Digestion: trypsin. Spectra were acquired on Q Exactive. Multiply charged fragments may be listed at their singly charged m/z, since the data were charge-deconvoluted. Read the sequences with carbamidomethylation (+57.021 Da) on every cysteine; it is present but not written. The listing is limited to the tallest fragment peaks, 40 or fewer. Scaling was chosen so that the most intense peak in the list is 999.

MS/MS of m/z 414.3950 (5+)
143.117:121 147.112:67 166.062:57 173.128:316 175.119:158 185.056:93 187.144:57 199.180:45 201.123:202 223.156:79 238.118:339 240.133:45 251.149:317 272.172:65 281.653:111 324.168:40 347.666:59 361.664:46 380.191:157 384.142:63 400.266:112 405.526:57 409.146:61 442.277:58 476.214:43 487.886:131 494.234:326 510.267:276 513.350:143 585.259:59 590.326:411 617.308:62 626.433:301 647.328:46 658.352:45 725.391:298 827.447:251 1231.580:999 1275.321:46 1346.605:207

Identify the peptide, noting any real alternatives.
IHENIDDPERSDHFSTR
Confidence: 99%
Alternatives: nothing close

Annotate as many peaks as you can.
175.119: y1 | 223.156: a2 | 251.149: b2 | 324.168: y5++ | 380.191: b3 | 487.886: y12+++ | 494.234: b4 | 510.267: y4 | 585.259: int PERSD | 647.328: y5 | 1231.580: y10 | 1346.605: y11

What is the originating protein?
12S seed storage protein CRD (CRD, Q9ZWA9), residues 281 to 297; it is shared, with other genes numbering 1.

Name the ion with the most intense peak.
At m/z 1231.580: y10, corresponding to the last 10 residues (PERSDHFSTR), charge 1+.